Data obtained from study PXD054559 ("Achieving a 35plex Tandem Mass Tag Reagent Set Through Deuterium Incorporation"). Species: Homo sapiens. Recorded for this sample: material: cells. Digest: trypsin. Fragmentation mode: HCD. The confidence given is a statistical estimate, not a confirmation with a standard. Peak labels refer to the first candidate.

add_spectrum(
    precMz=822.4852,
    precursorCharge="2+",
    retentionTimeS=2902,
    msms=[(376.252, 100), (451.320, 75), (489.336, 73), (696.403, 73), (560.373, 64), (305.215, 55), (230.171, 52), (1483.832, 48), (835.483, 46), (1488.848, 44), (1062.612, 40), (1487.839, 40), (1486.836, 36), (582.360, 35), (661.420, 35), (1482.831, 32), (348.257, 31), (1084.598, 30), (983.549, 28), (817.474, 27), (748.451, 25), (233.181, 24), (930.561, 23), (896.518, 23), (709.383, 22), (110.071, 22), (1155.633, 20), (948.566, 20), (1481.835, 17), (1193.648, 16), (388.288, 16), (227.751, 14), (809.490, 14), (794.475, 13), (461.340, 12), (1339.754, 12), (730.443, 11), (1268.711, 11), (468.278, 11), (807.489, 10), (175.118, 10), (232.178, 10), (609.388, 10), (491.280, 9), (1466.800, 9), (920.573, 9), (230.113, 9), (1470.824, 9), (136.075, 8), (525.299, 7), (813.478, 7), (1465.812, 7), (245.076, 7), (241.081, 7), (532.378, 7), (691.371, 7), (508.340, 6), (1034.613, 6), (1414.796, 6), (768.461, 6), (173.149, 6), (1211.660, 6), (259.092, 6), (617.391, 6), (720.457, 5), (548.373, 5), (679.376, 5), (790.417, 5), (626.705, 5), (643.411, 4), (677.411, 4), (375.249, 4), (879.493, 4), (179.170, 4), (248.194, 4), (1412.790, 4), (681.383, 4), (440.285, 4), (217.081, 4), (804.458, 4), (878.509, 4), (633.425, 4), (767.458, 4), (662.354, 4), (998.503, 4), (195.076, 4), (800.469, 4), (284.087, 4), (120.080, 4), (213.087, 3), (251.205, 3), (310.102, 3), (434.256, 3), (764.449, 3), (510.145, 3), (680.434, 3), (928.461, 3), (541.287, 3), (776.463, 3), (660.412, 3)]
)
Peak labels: 451.32 -> y_1 +K(+304.21); 582.36 -> y_2 +M; 696.40 -> y_3 +N; 809.49 -> y_4 +I; 896.52 -> y_5 +S; 983.55 -> y_6 +S; 1084.60 -> y_7 +T; 1155.63 -> y_8 +A; 1268.71 -> y_9 +L; 376.25 -> b_1 +(+304.21)-A; 489.34 -> b_2 +L; 560.37 -> b_3 +A; 661.42 -> b_4 +T; 748.45 -> b_5 +S; 835.48 -> b_6 +S; 948.57 -> b_7 +I; 1062.61 -> b_8 +N; 1193.65 -> b_9 +M; 679.38 -> y_3-NH3; 878.51 -> y_5-H2O; 879.49 -> y_5-NH3; 643.41 -> b_4-H2O; 730.44 -> b_5-H2O; 817.47 -> b_6-H2O; 930.56 -> b_7-H2O; 348.26 -> a_1; 461.34 -> a_2; 532.38 -> a_3; 633.43 -> a_4; 720.46 -> a_5; 807.49 -> a_6; 920.57 -> a_7; 1034.61 -> a_8; 813.48 -> precursor-H2O^2+; 305.22 -> intact tag
Candidates, best first:
- (+304.21)-ALATSSINMK(+304.21) | very strong
Modifications: a TMTpro tag on the N-terminus and a TMTpro tag on K10
Precursor mass error: -0.9 ppm
Bond coverage: 9 of 9
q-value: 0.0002
Protein: EH domain-binding protein 1 (EHBP1, Q8NDI1)
Protein's organism: Homo sapiens
Measured neutral mass: 1642.956 Da